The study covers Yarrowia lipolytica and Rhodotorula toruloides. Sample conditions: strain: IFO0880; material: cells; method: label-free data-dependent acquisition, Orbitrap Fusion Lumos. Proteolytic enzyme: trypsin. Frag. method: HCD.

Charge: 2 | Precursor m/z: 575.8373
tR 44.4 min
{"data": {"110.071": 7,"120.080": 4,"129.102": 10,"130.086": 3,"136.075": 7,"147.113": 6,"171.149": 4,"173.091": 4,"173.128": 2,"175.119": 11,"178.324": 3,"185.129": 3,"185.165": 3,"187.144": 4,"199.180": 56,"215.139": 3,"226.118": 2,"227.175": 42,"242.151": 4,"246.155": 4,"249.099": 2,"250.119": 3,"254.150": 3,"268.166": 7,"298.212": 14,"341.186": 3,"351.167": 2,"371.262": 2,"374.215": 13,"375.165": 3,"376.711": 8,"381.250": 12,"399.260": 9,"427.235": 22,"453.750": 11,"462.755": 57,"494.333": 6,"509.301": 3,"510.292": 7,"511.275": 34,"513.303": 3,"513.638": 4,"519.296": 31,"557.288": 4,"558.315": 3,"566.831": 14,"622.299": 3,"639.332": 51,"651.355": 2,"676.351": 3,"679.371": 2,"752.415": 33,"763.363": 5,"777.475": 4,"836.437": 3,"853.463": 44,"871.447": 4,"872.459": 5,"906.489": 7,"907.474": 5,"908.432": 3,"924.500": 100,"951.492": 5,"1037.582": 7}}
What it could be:
  LLATIQHQAR | very high, 99%
Chemical formula: C50H87N17O14; Theoretical neutral mass: 1149.6618 Da; Mass error: -1.6 ppm; Explained intensity: 85%; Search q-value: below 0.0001
What each peak is: [(110.071, "H immonium"), (173.091, "int AT"), (175.119, "y1"), (185.129, "int LA"), (187.144, "int TI-CO"), (199.180, "a2"), (215.139, "int TI"), (227.175, "b2"), (242.151, "int IQ"), (246.155, "y2"), (298.212, "b3"), (371.262, "a4"), (374.215, "y3"), (376.711, "y6²⁺"), (381.250, "b4-H2O"), (399.260, "b4"), (427.235, "y7²⁺"), (453.750, "y8-H2O²⁺"), (462.755, "y8²⁺"), (494.333, "b5-H2O"), (510.292, "y9-H2O²⁺"), (511.275, "y4"), (519.296, "y9²⁺"), (566.831, "precursor-H2O²⁺"), (622.299, "y5-NH3"), (639.332, "y5"), (752.415, "y6"), (836.437, "y7-NH3"), (853.463, "y7"), (906.489, "y8-H2O"), (907.474, "y8-NH3"), (924.500, "y8"), (1037.582, "y9")]